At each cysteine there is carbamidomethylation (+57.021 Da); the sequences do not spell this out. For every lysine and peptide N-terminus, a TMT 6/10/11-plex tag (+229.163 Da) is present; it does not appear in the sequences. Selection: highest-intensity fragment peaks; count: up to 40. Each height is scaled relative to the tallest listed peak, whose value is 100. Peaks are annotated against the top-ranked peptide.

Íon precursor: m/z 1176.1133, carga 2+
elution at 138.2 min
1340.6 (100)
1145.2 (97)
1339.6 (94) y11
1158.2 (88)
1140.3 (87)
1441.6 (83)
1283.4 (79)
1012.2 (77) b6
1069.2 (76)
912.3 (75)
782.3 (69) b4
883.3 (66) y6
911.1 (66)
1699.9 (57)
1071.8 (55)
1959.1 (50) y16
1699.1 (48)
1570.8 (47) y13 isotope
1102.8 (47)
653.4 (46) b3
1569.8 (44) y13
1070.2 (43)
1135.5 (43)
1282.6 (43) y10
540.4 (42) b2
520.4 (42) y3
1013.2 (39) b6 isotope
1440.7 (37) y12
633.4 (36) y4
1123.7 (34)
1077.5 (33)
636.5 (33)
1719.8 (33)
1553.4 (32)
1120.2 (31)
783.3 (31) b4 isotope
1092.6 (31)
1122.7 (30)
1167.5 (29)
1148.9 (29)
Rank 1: YFLEETGPNSTSYLGSK
How sure: very high, 99%
Runners-up: -
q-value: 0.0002 | Organism: Homo sapiens | Neutral mass: 2350.212 Da | Stretches of unproven order: P8-T11, S12-Y13, G15-K17

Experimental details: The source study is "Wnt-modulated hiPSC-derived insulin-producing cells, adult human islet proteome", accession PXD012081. Species of origin: Homo sapiens. Sample details: run type: fraction series; material: hiPSC-derived pancreatic endocrine cells and adult pancreatic islets (mixed in TMT pool); extract: basic pH reversed-phase peptide fraction. Digestion of the proteins employed trypsin. The mass spectrometer used was Orbitrap Fusion, with CID as the fragmentation method. Fragment masses are of low resolution, good to about 0.5 m/z.